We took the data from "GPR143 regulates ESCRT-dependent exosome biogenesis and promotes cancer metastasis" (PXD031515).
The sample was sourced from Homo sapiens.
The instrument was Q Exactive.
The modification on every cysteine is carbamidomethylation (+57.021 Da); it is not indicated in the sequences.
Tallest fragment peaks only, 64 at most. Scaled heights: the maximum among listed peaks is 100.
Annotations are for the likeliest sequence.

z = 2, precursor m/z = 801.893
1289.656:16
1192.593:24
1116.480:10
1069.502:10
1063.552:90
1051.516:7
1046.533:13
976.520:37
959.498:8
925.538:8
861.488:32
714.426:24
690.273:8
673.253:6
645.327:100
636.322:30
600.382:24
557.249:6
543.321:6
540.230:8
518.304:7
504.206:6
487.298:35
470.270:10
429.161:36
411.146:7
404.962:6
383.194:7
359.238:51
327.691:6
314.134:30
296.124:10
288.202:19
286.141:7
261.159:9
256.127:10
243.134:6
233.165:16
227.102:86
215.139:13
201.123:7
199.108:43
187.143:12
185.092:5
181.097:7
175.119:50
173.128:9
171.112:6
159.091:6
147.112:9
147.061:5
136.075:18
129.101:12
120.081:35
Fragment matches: none made
First choice: no peptide assigned
Neutral mass: 1601.771 Da